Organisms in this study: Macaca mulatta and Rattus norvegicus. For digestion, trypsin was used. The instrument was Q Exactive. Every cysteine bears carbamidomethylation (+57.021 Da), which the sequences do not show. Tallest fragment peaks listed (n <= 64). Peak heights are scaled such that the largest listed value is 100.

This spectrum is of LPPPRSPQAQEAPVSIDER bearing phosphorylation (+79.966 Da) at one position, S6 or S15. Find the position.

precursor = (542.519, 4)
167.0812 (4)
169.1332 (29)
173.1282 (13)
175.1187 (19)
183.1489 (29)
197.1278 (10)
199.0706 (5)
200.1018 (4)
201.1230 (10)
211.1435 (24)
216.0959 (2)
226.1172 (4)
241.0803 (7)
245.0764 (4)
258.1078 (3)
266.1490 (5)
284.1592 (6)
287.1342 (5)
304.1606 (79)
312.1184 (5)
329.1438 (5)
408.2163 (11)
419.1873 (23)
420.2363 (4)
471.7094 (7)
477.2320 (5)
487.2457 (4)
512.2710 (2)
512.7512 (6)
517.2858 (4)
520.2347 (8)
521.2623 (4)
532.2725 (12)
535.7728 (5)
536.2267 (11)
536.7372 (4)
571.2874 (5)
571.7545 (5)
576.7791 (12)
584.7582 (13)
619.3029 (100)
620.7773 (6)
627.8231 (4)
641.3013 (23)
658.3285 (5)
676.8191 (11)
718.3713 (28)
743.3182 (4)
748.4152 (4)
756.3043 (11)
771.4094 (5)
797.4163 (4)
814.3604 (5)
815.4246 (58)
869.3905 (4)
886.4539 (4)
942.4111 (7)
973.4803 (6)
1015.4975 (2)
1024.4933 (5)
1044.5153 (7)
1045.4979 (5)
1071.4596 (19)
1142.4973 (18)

A fit to y(5) at 619.3029, y(6) at 718.3713 and y(7) at 815.4246 is obtained with S6 and not with S15. So it is S6: LPPPRS[Phospho]PQAQEAPVSIDER.

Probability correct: 99%
Peaks accounted for: y(1) +R 175.12, y(2) +E 304.16, y(3) +D 419.19, y(4) +I 532.27, y(5) +S 619.30, y(6) +V 718.37, y(7) +P 815.42, y(7)^2 408.22, y(8) +A 886.45, y(9) +E 1015.50, b(2) +LP 211.14, b(8)^2 477.23, b(9) +A 1024.49, b(9)^2 512.75, b(10)^2 +Q 576.78, b(11)^2 +E 641.30, b(12)^2 +A 676.82, y(2)-NH3 287.13, y(7)-H2O 797.42, a(2) 183.15, int PV-CO 169.13, int SI-CO 173.13, int PV 197.13, int QA 200.10, int SI 201.12, int PQ 226.12, int DE 245.08, int QE 258.11, int PVS-H2O 266.15, int PVS 284.16, int AQE 329.14, int PVSID 512.27, int PPRS[Phospho]PQ 743.32